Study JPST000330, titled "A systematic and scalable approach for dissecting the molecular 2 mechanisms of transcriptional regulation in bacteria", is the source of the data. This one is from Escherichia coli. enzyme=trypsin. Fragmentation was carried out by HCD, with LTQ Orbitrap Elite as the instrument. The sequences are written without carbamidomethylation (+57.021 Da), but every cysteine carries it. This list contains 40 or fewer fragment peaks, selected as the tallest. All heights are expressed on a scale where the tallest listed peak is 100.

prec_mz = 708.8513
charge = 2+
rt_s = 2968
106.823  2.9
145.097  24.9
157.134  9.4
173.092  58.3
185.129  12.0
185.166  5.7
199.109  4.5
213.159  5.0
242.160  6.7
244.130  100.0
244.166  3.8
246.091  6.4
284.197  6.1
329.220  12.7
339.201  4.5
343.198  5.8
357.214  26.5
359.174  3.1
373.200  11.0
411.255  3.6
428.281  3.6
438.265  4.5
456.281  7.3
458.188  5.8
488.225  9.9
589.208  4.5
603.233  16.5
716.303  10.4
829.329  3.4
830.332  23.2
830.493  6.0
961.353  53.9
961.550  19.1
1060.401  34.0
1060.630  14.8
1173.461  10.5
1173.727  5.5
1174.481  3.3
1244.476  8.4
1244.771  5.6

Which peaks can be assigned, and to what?
y2 +SK[+8.0142]: 242.160
y3 +M: 373.200
y4 +D: 488.225
b2 +TA: 173.092
b3 +A: 244.130
b4 +L: 357.214
b5 +V: 456.281
b4-H2O: 339.201
a2: 145.097
a4: 329.220
a5: 428.281
internal AL-CO: 157.134
internal AL: 185.129
internal LV-CO: 185.166
internal LV: 213.159
internal MN: 246.091
internal ALV: 284.197
internal MNI: 359.174
internal NIDD: 458.188

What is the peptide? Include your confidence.
TAALVMNIDDMSK[+8.0142]
Chance of being right: 99%